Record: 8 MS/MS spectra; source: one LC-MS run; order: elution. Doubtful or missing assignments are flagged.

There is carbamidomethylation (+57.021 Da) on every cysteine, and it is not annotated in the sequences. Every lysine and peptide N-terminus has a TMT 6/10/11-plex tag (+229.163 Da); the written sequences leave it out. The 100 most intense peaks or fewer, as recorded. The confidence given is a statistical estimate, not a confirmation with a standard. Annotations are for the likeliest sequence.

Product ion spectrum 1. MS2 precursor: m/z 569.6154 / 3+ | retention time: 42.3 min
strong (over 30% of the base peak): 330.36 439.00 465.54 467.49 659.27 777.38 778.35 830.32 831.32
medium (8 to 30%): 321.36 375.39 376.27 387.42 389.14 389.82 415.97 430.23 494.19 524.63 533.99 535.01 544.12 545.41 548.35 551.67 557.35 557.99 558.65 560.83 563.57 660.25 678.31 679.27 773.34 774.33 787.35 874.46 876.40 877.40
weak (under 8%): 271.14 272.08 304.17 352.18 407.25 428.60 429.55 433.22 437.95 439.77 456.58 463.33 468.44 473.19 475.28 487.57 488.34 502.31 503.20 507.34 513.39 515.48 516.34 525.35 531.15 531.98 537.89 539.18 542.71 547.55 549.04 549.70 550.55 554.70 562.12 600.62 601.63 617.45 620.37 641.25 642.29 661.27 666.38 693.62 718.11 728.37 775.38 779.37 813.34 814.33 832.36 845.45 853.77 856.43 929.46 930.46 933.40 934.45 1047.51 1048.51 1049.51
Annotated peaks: y2 = 304.17; y5++ = 330.36; y6++ = 387.42; y7++ = 415.97; y3 = 433.22; b6++ = 439.00; y8++ = 465.54; b7++ = 467.49; y4-H2O = 544.12; y4 = 562.12; y5-H2O = 641.25; y5 = 659.27; b4 = 678.31; y6 = 773.34; b5 = 777.38; y7 = 830.32; b6 = 876.40; y8 = 929.46; b7 = 933.40; b8 = 1047.51
Best candidate: TMTDVVGNPEEER via the M+1 peak (prob. 98%)
Theoretical neutral mass: 1704.8192 Da | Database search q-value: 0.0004 | Organism: Homo sapiens

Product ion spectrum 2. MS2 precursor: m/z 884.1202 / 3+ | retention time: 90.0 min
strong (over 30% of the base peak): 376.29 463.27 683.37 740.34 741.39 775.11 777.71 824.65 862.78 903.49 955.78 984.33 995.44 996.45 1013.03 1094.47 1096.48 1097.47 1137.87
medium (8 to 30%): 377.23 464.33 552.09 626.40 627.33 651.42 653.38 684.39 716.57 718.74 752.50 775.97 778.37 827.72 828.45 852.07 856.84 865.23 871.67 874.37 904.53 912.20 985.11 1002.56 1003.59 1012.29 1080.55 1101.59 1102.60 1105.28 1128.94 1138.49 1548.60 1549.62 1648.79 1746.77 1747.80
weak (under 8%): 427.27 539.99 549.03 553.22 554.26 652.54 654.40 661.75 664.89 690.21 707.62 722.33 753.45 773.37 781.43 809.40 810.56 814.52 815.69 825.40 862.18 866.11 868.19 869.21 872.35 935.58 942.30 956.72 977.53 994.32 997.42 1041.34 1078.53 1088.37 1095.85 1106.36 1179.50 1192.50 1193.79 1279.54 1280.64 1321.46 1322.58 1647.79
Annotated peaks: y1 = 376.29; y1 isotope = 377.23; y2 = 463.27; y2 isotope = 464.33; y3 = 626.40; y3 isotope = 627.33; b10++ = 661.75; y11++ = 664.89; y4 = 683.37; y4 isotope = 684.39; b11++ = 690.21; b12++ = 718.74; y5-H2O = 722.33; y5 = 740.34; y5 isotope = 741.39; b13++ = 775.11; y13++ = 777.71; b5 = 809.40; b14++ = 824.65; y14++ = 828.45; b15++ = 874.37; y6 = 903.49; y6 isotope = 904.53; b16++ = 955.78; b17++ = 984.33; b7 = 995.44; b7 isotope = 996.45; y7 = 1002.56; y7 isotope = 1003.59; b18++ = 1013.03; b8-H2O = 1078.53; b19++ = 1094.47; b8 = 1096.48; b8 isotope = 1097.47; y8 = 1101.59; y8 isotope = 1102.60; b20-H2O++ = 1128.94; b20++ = 1137.87; b10 = 1322.58; b13 = 1549.62; b14 = 1648.79; b15 = 1747.80
Best candidate: SGCQM(ox)SVTPQ(deam)GGIVVYGGYSK (prob. 80%) or SGCQ(deam)M(ox)SVTPQGGIVVYGGYSK (prob. 5%) or another sequence or form (prob. 15%)
Organism: Homo sapiens

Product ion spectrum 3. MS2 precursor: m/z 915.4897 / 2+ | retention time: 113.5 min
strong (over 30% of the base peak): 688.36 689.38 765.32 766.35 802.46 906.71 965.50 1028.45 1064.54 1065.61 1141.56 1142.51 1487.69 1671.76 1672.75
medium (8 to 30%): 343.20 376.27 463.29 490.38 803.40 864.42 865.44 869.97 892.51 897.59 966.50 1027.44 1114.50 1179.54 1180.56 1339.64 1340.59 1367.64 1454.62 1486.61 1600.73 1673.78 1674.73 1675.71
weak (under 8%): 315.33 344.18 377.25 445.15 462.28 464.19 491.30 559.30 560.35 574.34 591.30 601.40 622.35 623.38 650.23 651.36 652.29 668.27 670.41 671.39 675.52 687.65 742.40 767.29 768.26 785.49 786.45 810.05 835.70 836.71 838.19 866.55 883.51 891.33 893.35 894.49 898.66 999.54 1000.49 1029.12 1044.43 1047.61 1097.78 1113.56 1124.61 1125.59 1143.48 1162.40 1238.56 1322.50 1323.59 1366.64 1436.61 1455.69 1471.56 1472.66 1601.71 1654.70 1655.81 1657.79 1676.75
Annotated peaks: a1 = 315.33; b1 = 343.20; y1 = 376.27; y1 isotope = 377.25; a2 = 462.28; y2 = 463.29; y2 isotope = 464.19; b2 = 490.38; y3-NH3 = 574.34; y3 = 591.30; a3 = 622.35; b3 = 650.23; y4 = 688.36; y4 isotope = 689.38; b4 = 765.32; y5-NH3 = 785.49; y5 = 802.46; b5 = 864.42; y6 = 965.50; a6 = 999.54; b6 = 1027.44; y7-NH3 = 1047.61; y7 = 1064.54; a7 = 1113.56; b7 = 1141.56; y8 = 1179.54; b8 = 1238.56; y9-NH3 = 1322.50; y9 = 1339.64; b9 = 1366.64; b10-NH3 = 1436.61; y10 = 1486.61
Best candidate: LFCDVYNPQSK via the M+1 peak (prob. 60%) or LFCDVYN(deam)PQSK (prob. 35%)
Deamidation and a 13C precursor both add about 1 Da.
Organism: Homo sapiens

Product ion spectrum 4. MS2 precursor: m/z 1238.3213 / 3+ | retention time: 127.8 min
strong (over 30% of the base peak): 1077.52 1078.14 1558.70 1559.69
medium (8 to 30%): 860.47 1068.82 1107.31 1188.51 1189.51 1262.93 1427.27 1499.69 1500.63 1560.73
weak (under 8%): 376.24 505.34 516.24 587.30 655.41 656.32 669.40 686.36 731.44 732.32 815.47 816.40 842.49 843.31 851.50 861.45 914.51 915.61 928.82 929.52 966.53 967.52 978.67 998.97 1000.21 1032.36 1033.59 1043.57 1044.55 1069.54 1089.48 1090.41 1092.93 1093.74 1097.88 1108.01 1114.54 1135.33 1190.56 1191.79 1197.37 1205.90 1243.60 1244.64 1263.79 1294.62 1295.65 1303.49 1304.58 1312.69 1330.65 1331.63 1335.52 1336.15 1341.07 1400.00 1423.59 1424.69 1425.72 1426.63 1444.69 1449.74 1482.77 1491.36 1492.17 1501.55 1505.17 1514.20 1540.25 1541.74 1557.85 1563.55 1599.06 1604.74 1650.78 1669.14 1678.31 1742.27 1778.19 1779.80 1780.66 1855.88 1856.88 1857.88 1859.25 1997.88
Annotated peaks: y2 = 505.34; b3 = 516.24; b4 = 587.30; b5 = 686.36; y4 = 731.44; y4 isotope = 732.32; b6 = 815.47; b6 isotope = 816.40; y5-H2O = 842.49; y5-H2O isotope = 843.31; y5 = 860.47; y5 isotope = 861.45; b7 = 914.51; b7 isotope = 915.61; y14++ = 978.67; y7 = 1032.36; b8 = 1043.57; b8 isotope = 1044.55; y16-H2O++ = 1068.82; y16++ = 1077.52; y8 = 1089.48; y8 isotope = 1090.41; b17++ = 1107.31; b9 = 1114.54; y17++ = 1135.33; y9 = 1188.51; y9 isotope = 1189.51; y18++ = 1191.79; b10 = 1243.60; b10 isotope = 1244.64; b20++ = 1262.93; y10 = 1303.49; y10 isotope = 1304.58; b11 = 1330.65; b11 isotope = 1331.63; b12-H2O = 1425.72; y23++ = 1449.74; b25++ = 1491.36; y12 = 1499.69; y12 isotope = 1500.63; b13-NH3 = 1541.74; b13 = 1558.70; b13 isotope = 1559.69; y25++ = 1563.55; b16 = 1855.88; y13 = 1856.88; y13 isotope = 1857.88
Best candidate: QGTAVEVEAESLDPTVKPVDVGGDEPEEK via the M+1 peak (prob. 99%)
Theoretical neutral mass: 3710.9347 Da | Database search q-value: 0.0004 | Organism: Homo sapiens

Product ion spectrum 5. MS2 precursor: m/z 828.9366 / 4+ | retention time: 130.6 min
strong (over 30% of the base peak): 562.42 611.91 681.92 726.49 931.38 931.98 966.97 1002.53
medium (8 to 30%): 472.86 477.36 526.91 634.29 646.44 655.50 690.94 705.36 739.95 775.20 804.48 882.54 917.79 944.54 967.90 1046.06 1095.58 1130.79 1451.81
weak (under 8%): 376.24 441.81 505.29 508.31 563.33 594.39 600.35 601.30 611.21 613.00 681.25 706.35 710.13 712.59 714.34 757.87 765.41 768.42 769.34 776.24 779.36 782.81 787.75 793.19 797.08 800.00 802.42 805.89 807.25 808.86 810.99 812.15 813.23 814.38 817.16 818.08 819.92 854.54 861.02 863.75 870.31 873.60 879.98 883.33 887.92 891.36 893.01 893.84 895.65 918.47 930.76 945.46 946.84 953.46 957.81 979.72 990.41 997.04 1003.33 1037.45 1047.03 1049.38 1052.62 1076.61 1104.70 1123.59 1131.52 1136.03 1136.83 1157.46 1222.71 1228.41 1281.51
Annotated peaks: y1 = 376.24; y7++ = 472.86; b9++ = 477.36; y2 = 505.29; b10++ = 526.91; b11++ = 562.42; b4 = 600.35; b4 isotope = 601.30; b12++ = 611.91; y3 = 634.29; b13++ = 655.50; y13-H3PO4++ or b14++ = 690.94; y4 = 705.36; y4 isotope = 706.35; y14-H3PO4++ or b15++ = 726.49; y13++ = 739.95; b6 = 768.42; b16++ = 775.20; prec-H3PO4++++ = 804.48; b8 or b19++ = 882.54; b20++ or y19-H3PO4++ = 917.79; y18++ = 931.38; y7 = 944.54; y7 isotope = 945.46; y19++ or b21++ = 966.97; y20++ or b22++ = 1002.53; y21++ = 1046.06; b10 = 1052.62; y22++ = 1095.58; b11 = 1123.59; b12 = 1222.71; b15 or y14-H3PO4 = 1451.81
Best candidate: LASVPAGGAVAVSAAPGSAAPAAGS(ph)APAAAEEK (prob. 45%) or LASVPAGGAVAVSAAPGS(ph)AAPAAGSAPAAAEEK (prob. 40%) or another sequence or form (prob. 15%)
Positional isomers that this scan does not fully resolve.
Organism: Homo sapiens

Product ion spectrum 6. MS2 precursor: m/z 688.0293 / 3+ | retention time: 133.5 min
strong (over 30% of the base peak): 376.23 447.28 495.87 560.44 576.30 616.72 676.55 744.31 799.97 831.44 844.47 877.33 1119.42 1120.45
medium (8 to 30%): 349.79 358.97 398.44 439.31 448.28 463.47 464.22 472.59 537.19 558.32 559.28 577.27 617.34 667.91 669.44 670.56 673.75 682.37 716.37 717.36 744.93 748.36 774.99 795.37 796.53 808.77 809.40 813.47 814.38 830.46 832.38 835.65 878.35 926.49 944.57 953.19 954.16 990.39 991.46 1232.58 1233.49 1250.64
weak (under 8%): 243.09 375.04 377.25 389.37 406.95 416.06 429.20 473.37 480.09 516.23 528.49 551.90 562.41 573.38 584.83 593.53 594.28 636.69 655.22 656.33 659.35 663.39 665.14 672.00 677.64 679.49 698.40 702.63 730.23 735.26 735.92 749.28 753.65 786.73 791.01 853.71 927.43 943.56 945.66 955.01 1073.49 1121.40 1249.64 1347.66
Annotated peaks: y1 = 376.23; y1 isotope = 377.25; b6++ = 439.31; y2 = 447.28; y7++ = 472.59; b7++ = 495.87; y8++ = 537.19; y3-H2O = 558.32; b8++ = 560.44; y3 = 576.30; y3 isotope = 577.27; y9++ = 593.53; b9++ = 616.72; y4 = 659.35; b10++ = 673.75; prec-H2O+++ = 682.37; y5-H2O = 698.40; y5 = 716.37; y5 isotope = 717.36; b5-H2O = 730.23; b12++ = 744.31; b5 = 748.36; b5 isotope = 749.28; y6-NH3 = 813.47; y6-NH3 isotope = 814.38; y6 = 830.46; b6 = 877.33; b6 isotope = 878.35; y7-NH3 = 926.49; y7-NH3 isotope = 927.43; y7 = 943.56; b7 = 990.39; b7 isotope = 991.46; b8 = 1119.42; b8 isotope = 1120.45; b9 = 1232.58
Best candidate: MSGGWELELNGT(-h2o)EAK (prob. 85%) or another sequence or form (prob. 15%)
Theoretical neutral mass: 2061.0607 Da | Precursor error: +2.6 ppm | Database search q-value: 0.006 | Organism: Homo sapiens

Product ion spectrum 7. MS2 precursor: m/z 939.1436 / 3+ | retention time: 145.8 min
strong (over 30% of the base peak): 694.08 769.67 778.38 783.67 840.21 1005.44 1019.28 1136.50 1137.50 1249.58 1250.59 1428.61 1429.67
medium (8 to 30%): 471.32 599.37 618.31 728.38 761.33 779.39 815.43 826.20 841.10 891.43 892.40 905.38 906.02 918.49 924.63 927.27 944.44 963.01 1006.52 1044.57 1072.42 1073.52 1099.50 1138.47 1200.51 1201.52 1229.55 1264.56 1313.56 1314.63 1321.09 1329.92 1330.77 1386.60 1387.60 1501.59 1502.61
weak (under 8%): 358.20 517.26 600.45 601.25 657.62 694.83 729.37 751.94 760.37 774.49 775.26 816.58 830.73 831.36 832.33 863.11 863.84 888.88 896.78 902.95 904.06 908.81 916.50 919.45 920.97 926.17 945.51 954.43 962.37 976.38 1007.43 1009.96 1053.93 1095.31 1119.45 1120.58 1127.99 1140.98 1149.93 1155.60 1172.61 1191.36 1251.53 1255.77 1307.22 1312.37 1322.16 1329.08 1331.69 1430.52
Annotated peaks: b1 = 358.20; b2 = 471.32; y4 = 517.26; b3 = 599.37; y5-NH3 = 601.25; y5 = 618.31; y11++ = 694.08; b4 = 728.38; b4 isotope = 729.37; y12++ = 751.94; y6-H2O = 760.37; y6-NH3 = 761.33; y6 = 778.38; y6 isotope = 779.39; b11++ = 783.67; b5 = 815.43; b5 isotope = 816.58; b12++ = 840.21; y7 = 891.43; y7 isotope = 892.40; b13++ = 905.38; a6 = 916.50; b6 = 944.44; b6 isotope = 945.51; b14++ = 963.01; b15++ = 1019.28; y17++ = 1044.57; b7 = 1072.42; b7 isotope = 1073.52; b16++ = 1099.50; y9-H2O = 1119.45; y9 = 1137.50; y9 isotope = 1138.47; b17++ = 1149.93; a8 = 1172.61; b8 or b18++ = 1200.51; y20++ = 1229.55; b19++ = 1264.56; b9 = 1313.56; b9 isotope = 1314.63; b20++ = 1321.09; y11 = 1387.60; b10 = 1428.61; b10 isotope = 1429.67; y12 = 1502.61
Best candidate: QLQESEQQLDHLMN(deam)ICTTQLR (prob. 60%) or QLQESEQQ(deam)LDHLMNICTTQLR (prob. 15%) or QLQESEQ(deam)QLDHLMNICTTQLR (prob. 10%) or another sequence or form (prob. 15%)
Organism: Homo sapiens

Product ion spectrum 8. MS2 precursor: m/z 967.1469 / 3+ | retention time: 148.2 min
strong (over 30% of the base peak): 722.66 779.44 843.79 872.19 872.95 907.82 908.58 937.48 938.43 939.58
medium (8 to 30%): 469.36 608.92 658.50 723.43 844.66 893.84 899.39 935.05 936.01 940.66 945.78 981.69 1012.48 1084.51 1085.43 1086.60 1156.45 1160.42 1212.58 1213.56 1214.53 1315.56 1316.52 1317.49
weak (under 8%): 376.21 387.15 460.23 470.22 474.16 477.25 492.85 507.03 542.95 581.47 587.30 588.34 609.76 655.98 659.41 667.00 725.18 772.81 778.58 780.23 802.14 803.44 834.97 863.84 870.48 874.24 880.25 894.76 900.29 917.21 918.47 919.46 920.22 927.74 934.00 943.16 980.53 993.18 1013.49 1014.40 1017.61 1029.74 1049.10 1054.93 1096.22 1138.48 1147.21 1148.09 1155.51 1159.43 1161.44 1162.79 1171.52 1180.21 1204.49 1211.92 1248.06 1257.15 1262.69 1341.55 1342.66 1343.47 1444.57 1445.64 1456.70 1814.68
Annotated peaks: y1 = 376.21; y6++ = 469.36; b8++ = 608.92; b9++ = 658.50; b10++ = 722.66; b11++ = 779.44; b12++ = 843.79; y14++ = 870.48; b13++ = 872.19; b5 = 899.39; b5 isotope = 900.29; b14++ = 907.82; y15-H2O++ = 935.05; y6 = 937.48; b15++ = 981.69; b6 = 1012.48; b6 isotope = 1013.49; y7 = 1084.51; y7 isotope = 1085.43; y8 = 1155.51; b7 = 1159.43; y9 = 1212.58; b9 = 1315.56; y10 = 1341.55; b10 = 1444.57; b10 isotope = 1445.64
Best candidate: HQCEDIFGVQ(deam)LEGAFPDTM(ox)TK via the M+1 peak (prob. 50%) or HQCEDIFGVQLEGAFPDTM(ox)TK via the M+2 peak (prob. 25%) or HQ(deam)CEDIFGVQLEGAFPDTM(ox)TK via the M+1 peak (prob. 10%)
Deamidation and a 13C precursor both add about 1 Da.
Organism: Homo sapiens

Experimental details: This one is from Homo sapiens. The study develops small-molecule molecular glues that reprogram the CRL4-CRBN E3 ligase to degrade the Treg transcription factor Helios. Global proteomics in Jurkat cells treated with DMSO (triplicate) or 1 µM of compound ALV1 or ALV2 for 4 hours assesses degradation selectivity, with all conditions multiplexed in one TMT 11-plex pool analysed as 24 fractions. Experimental condition: run type: fraction series; strain: Jurkat; material: cells; health: T-cell acute lymphoblastic leukemia cell line; time: 4 hours; tmt channels: vehicle (DMSO) x3, ALV1 1 µM, ALV2 1 µM; fraction: 6. Protein cleavage by trypsin. MS/MS on Orbitrap Fusion Lumos, fragmentation by CID. Fragment m/z values are accurate only to about 0.5.